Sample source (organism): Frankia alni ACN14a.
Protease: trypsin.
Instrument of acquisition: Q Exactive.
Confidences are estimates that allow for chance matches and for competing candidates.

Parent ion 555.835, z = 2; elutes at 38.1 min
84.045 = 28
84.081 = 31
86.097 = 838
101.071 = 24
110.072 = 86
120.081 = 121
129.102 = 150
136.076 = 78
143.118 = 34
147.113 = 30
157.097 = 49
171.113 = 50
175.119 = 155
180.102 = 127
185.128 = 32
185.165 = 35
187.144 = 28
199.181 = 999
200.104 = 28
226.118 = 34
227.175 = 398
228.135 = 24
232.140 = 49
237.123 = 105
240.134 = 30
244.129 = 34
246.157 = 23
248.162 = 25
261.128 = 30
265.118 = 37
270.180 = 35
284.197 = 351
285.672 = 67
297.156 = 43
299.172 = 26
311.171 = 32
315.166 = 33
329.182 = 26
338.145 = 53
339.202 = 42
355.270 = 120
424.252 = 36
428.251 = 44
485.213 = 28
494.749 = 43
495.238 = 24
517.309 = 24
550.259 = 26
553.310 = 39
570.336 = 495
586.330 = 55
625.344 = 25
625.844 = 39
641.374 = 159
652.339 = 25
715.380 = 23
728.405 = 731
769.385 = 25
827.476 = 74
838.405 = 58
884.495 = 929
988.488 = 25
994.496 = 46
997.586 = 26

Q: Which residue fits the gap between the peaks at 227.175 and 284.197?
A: The gap comes to 57.022. The residue that fits is glycine (G), residue mass 57.021.

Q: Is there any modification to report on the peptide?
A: No, none to report.

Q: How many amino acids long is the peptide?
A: Residue count: 12.

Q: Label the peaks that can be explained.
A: 175.119 y1 | 232.140 y2 | 570.336 y6 | 285.672 y6++ | 641.374 y7 | 728.405 y8 | 827.476 y9 | 884.495 y10 | 997.586 y11 | 227.175 b2 | 284.197 b3 | 553.310 y6-NH3 | 199.181 a2 | 129.102 internal GV-CO | 143.118 internal IG-CO | 157.097 internal GV | 171.113 internal IG | 226.118 internal GVS-H2O | 228.135 internal AVG | 240.134 internal APA | 244.129 internal GVS | 270.180 internal IGV | 299.172 internal AAVG | 311.171 internal APAA | 315.166 internal GVSA | 339.202 internal PAAV | 86.097 Imm-L/I

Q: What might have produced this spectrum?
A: LIGVSAPAAVGR
Certainty: almost certain, 99%

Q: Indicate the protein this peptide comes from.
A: histidine kinase (FRAAL5212, Q0RFA2), residues 66 to 77.

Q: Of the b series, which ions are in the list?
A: b2 and b3.